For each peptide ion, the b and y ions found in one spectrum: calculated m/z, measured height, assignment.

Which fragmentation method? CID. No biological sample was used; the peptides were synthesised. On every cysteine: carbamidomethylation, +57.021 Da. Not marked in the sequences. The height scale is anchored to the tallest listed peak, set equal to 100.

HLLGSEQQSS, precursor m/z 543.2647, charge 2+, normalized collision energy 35
193.08, 10% = y2+
251.15, 3% = b2+
321.14, 5% = y3+
364.23, 4% = b3+
383.20, 4% = b7++
421.26, 3% = b4+
447.23, 16% = b8++
449.20, 6% = y4+
490.74, 100% = b9++
508.29, 9% = b5+
578.24, 2% = y5+
637.33, 11% = b6+
665.27, 2% = y6+
722.30, 5% = y7+
765.39, 16% = b7+
835.38, 2% = y8+
893.45, 32% = b8+
980.48, 1% = b9+

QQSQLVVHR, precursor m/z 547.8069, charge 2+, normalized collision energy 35
175.12, 33% = y1+
312.18, 67% = y2+
411.25, 100% = y3+
483.78, 33% = y8++
510.31, 67% = y4+
623.40, 33% = y5+
838.49, 67% = y7+

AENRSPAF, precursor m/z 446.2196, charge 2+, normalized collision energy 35
166.09, 43% = y1+
201.09, 14% = b2+
237.12, 2% = y2+
315.13, 2% = b3+
328.16, 11% = b6++
334.18, 22% = y3+
346.18, 4% = y6++
363.68, 55% = b7++
410.70, 6% = y7++
421.21, 9% = y4+
471.23, 10% = b4+
558.26, 29% = b5+
577.31, 4% = y5+
655.32, 2% = b6+
691.35, 38% = y6+
726.35, 100% = b7+

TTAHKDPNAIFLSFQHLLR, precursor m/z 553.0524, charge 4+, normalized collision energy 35
175.12, 4% = y1+
201.15, 1% = y3++
203.10, 3% = b2+
269.68, 5% = y4++
270.15, 1% = b5++
288.20, 6% = y2+
327.66, 2% = b6++
333.71, 1% = y5++
376.19, 2% = b7++
387.56, 3% = y9+++
401.29, 14% = y3+
407.24, 8% = y6++
411.20, 5% = b4+
425.25, 5% = y10+++
433.21, 8% = b8++
437.23, 2% = b12+++
450.76, 30% = y7++
466.25, 3% = b13+++
468.73, 14% = b9++
486.95, 3% = y12+++
507.30, 17% = y8++
515.27, 3% = b14+++
519.30, 55% = y13+++
525.27, 26% = b10++
538.35, 100% = y4+
539.29, 28% = b5+
580.83, 95% = y9++
598.81, 8% = b11++
600.34, 13% = y15+++
603.64, 11% = b16+++
637.37, 43% = y10++
641.34, 7% = b17+++
646.02, 56% = y16+++
654.32, 14% = b6+
655.35, 13% = b12++
666.40, 13% = y5+
669.70, 95% = y17+++
672.89, 25% = y11++
698.86, 14% = b13++
703.38, 5% = y18+++
729.91, 3% = y12++
772.40, 4% = b14++
778.44, 12% = y13++
813.47, 6% = y6+
836.43, 8% = b15++
865.42, 2% = b8+
900.00, 5% = y15++
900.51, 19% = y7+
936.45, 3% = b9+
1013.59, 2% = y8+
1049.54, 2% = b10+
1160.66, 2% = y9+

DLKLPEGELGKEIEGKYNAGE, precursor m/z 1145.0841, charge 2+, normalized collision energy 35
357.21, 2% = b3+
470.30, 25% = b4+
526.78, 2% = b10++
553.23, 4% = y5+
681.32, 3% = y6+
696.39, 4% = b6+
738.34, 23% = y7+
768.88, 1% = y14++
776.42, 2% = b14++
797.39, 2% = y15++
867.38, 12% = y8+
868.98, 7% = b16++
882.46, 4% = b8+
910.44, 23% = y17++
950.51, 7% = b17++
966.98, 30% = y18++
980.47, 11% = y9+
995.54, 6% = b9+
1007.53, 16% = b18++
1031.03, 19% = y19++
1043.05, 28% = b19++
1052.56, 2% = b10+
1071.56, 16% = b20++
1087.57, 100% = y20++
1109.51, 11% = y10+
1180.66, 9% = b11+
1237.61, 5% = y11+
1294.63, 18% = y12+
1309.70, 5% = b12+
1407.71, 12% = y13+
1422.78, 13% = b13+
1536.75, 2% = y14+
1551.83, 23% = b14+
1593.78, 15% = y15+
1608.85, 3% = b15+
1722.82, 3% = y16+
1736.94, 11% = b16+
1819.87, 63% = y17+
1900.01, 1% = b17+
1932.95, 6% = y18+

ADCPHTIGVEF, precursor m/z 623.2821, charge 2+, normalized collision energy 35
295.13, 15% = y2+
347.10, 7% = b3+
394.20, 1% = y3+
401.71, 1% = y7++
426.69, 2% = b8++
451.22, 5% = y4+
476.22, 14% = b9++
530.25, 37% = y9++
540.74, 69% = b10++
564.30, 5% = y5+
581.21, 5% = b5+
587.76, 5% = y10++
665.35, 3% = y6+
682.26, 3% = b6+
795.35, 18% = b7+
802.41, 2% = y7+
852.37, 5% = b8+
899.46, 18% = y8+
951.44, 100% = b9+
1059.49, 4% = y9+
1080.48, 19% = b10+

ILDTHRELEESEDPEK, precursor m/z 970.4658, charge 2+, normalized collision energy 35
373.21, 27% = y3+
488.24, 5% = y4+
580.31, 2% = b5+
617.28, 1% = y5+
618.81, 2% = b10++
662.33, 1% = b11++
704.31, 9% = y6+
736.41, 3% = b6+
749.34, 4% = y12++
784.37, 15% = b13++
799.87, 27% = y13++
833.35, 9% = y7+
857.38, 6% = y14++
865.45, 4% = b7+
897.41, 10% = b15++
913.92, 2% = y15++
962.39, 7% = y8+
978.54, 3% = b8+
1075.48, 3% = y9+
1107.58, 12% = b9+
1204.52, 3% = y10+
1236.62, 12% = b10+
1323.65, 2% = b11+
1360.62, 2% = y11+
1452.70, 15% = b12+
1567.72, 100% = b13+
1793.82, 2% = b15+

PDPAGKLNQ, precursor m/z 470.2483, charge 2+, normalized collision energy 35
147.08, 2% = y1+
213.09, 41% = b2+
261.12, 2% = y2+
280.16, 2% = y5++
340.19, 2% = b7++
364.21, 100% = y7++
374.20, 6% = y3+
381.18, 4% = b4+
397.21, 6% = b8++
421.72, 11% = y8++
438.20, 11% = b5+
559.32, 5% = y5+
566.29, 6% = b6+
630.36, 6% = y6+
679.38, 2% = b7+
727.41, 97% = y7+
793.42, 2% = b8+
842.44, 2% = y8+

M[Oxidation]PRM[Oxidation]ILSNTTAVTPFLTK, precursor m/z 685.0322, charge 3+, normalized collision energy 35
248.16, 2% = y2+
387.70, 6% = b6++
401.20, 2% = b3+
431.22, 4% = b7++
438.76, 4% = y8++
488.24, 10% = b8++
489.29, 8% = y9++
508.31, 6% = y4+
538.77, 42% = b9++
539.81, 23% = y10++
548.23, 6% = b4+
589.29, 46% = b10++
596.83, 8% = y11++
605.37, 38% = y5+
624.81, 56% = b11++
640.35, 12% = y12++
661.32, 15% = b5+
674.34, 58% = b12++
696.89, 2% = y13++
706.41, 69% = y6+
724.87, 48% = b13++
753.43, 2% = y14++
773.39, 6% = b14++
774.40, 17% = b6+
805.48, 100% = y7+
826.95, 6% = y15++
846.93, 10% = b15++
861.43, 19% = b7+
876.52, 65% = y8+
903.47, 19% = b16++
905.00, 10% = y16++
953.99, 12% = b17++
975.48, 15% = b8+
977.57, 40% = y9+
1076.52, 6% = b9+
1078.61, 4% = y10+